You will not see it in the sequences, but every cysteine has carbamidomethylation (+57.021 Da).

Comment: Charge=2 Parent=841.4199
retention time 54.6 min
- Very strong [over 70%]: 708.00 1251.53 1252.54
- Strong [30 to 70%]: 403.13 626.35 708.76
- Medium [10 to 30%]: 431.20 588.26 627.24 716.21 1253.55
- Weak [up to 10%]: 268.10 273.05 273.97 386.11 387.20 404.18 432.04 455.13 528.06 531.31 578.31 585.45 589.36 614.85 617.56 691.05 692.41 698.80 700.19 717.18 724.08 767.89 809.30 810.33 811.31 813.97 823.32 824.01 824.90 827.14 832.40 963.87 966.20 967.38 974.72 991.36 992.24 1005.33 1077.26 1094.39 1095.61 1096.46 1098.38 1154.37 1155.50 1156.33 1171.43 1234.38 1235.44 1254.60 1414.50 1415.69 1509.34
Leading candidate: GPIYPYFQQGQLDR
Confidence: 99%
Mods: none
Formula: C78H112N20O22
Monoisotopic mass: 1680.8260 Da
Bonds covered: 8 of 13
Specificity: one end was not made by the enzyme
Assignments:
268.10,b3
273.05,y2-NH3
386.11,y3-NH3
387.20,y3-NH3 isotope
403.13,y3
404.18,y3 isotope
431.20,b4
432.04,b4 isotope
528.06,b5
531.31,y4
588.26,y5
589.36,y5 isotope
626.35,y10²⁺
691.05,b6
708.00,y11²⁺
716.21,y6
717.18,y6 isotope
810.33,a7
832.40,precursor-H2O²⁺
966.20,b8
967.38,b8 isotope
991.36,y8
992.24,y8 isotope
1077.26,b9-NH3
1094.39,b9
1154.37,y9
1155.50,y9 isotope
1234.38,y10-NH3
1235.44,y10-NH3 isotope
1251.53,y10
1252.54,y10 isotope
1414.50,y11
1415.69,y11 isotope

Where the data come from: Protease: trypsin. Fragmentation was done with CID. Low-resolution MS/MS; allow 0.5 m/z on fragment masses.